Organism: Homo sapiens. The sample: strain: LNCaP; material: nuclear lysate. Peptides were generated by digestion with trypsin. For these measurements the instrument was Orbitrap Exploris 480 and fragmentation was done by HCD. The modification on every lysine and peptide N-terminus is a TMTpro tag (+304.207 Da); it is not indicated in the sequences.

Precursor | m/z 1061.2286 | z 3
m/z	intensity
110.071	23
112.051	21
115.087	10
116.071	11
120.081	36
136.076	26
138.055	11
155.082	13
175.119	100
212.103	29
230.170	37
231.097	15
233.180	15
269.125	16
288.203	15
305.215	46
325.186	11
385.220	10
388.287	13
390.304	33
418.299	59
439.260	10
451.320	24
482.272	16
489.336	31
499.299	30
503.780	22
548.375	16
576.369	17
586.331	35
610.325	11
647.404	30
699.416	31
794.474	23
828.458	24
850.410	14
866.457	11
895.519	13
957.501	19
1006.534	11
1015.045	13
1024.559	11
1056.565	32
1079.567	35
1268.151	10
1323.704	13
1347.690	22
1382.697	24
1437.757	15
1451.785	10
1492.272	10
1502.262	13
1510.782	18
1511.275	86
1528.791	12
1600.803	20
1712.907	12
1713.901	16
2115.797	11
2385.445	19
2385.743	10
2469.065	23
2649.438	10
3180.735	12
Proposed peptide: LASAFTEEQAVLYNQRVEEISPNIR 99%
Chemical formula: C134[13C]7H226N36[15N]2O45; Calculated mass: 3180.6740 Da; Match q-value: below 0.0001; Source protein: Signal recognition particle subunit SRP68 (SRP68, Q9UHB9); Species: Homo sapiens
Fragment ions:
mz,ion
175.119,y1
288.203,y2
499.299,y4
586.331,y5
699.416,y6
828.458,y7
957.501,y8
1056.565,y9
1015.045,y17++
1079.567,y18++
1268.151,y21++
1382.697,y24++
418.299,b1
489.336,b2
576.369,b3
647.404,b4
794.474,b5
895.519,b6
1024.559,b7
385.220,y3-NH3
482.272,y4-NH3
1323.704,y11-NH3
1437.757,y12-NH3
1600.803,y13-NH3
1712.907,y14-H2O
1713.901,y14-NH3
390.304,a1
548.375,a3
212.103,int. PN
231.097,int. TE
325.186,int. PNI
120.081,imm. F
136.076,imm. Y
305.215,intact tag